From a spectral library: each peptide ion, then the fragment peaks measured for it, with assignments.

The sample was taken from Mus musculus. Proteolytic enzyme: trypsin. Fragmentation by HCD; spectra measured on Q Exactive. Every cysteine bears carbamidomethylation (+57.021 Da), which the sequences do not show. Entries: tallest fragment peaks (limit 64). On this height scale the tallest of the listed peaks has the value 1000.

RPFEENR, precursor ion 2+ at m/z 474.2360
70.066[1000] P immonium;72.081[537];74.060[114];84.045[166] E-H2O immonium;84.081[558];86.097[481];87.055[82] N immonium;102.055[121] E immonium;
104.107[194];110.071[260];112.087[317] R-NH3 immonium;115.086[119];116.071[131];129.102[360];130.086[138];136.075[101];
138.055[73];143.117[112];147.112[121];157.108[215] y1-H2O;158.092[97] y1-NH3;171.112[78];175.118[510] y1;201.098[74];
204.702[966];204.715[216];272.134[99] y2-NH3;289.161[271] y2;302.869[109];318.792[154];320.796[231];336.802[136];
338.803[204];363.789[146];365.792[421];383.801[293];390.265[81];395.229[84];396.188[85] y6^2+;399.798[74];
401.229[66] b3;406.691[109];409.761[82];410.733[68];410.790[340];413.230[154];424.702[175];426.798[68];
427.739[81];427.769[274];428.800[398];442.738[75];444.714[135];451.726[92];457.212[66];465.233[193] precursor-H2O^2+;
465.724[435] precursor-NH3^2+;491.810[95];530.270[65] b4;560.313[141];659.312[121] b5;773.356[97] b6;774.343[104] y6-NH3;791.367[296] y6
Match confidence: 99%

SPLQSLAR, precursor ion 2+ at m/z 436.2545
70.066[701] P immonium;72.081[520];74.061[27];84.045[119] Q-NH3 immonium;84.081[271];86.097[1000] L/I immonium;101.071[50] Q immonium;102.055[105];
110.071[76];120.081[263];129.102[250];130.086[70];136.075[253];143.118[54];147.112[103];155.081[34];
155.118[43];157.097[228] a2;169.133[141];171.113[52];173.128[54];175.119[153] y1;183.113[46];183.149[128];
185.092[152] b2;185.165[364];187.107[57];197.128[250];199.107[50];201.124[56];202.107[33];204.134[119];
206.540[129];207.113[98];211.144[49];213.160[74];215.139[38];225.123[156];226.155[54];227.102[114];
229.130[28] y2-NH3;243.134[29];244.165[112];254.150[36];280.165[42] b3-H2O;298.176[34] b3;319.161[105];329.674[74];
340.188[29];391.234[46];392.737[54] y7^2+;404.229[67];430.257[41];432.245[105];446.272[168] y4;455.214[62];
472.288[55];556.321[28] y5-H2O;557.302[41] y5-NH3;561.289[51];574.331[270] y5;647.387[67];658.341[86];687.415[156] y6
Match confidence: 99%

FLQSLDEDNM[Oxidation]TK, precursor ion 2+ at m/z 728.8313
101.071[240] Q immonium;104.107[63];110.071[110];115.050[53];115.086[57];119.607[44];120.080[468] F immonium;129.102[112] y1-H2O;
136.075[102];144.983[47];147.112[89] y1;158.092[57];159.075[72];171.076[72];173.092[45];175.118[182];
184.897[52];186.123[58];188.103[56];198.086[55];202.582[46];204.133[68];205.188[1000];214.118[73];
216.097[55];232.439[45];233.164[449] a2;242.113[71];260.122[58];261.159[123] b2;282.791[49];301.187[358];
302.875[154];304.161[72];308.708[52];312.155[65];357.177[46];372.223[104];389.219[59] b3;416.579[47];
416.608[58];433.202[54];509.238[73] y4;546.284[88];560.269[56] y5-CH4SO;589.752[86] y10-H2O^2+;624.263[110] y5;697.308[53];
753.303[62] y6;804.338[129] y7-CH4SO;834.435[60];868.334[189] y7;917.420[70] y8-CH4SO;981.417[55] y8;996.464[64];1004.448[132] y9-CH4SO;
1058.276[58];1068.445[132] y9;1125.504[81];1133.534[57];1161.475[50];1196.520[98] y10;1345.519[48];1501.173[52]
Match confidence: 99%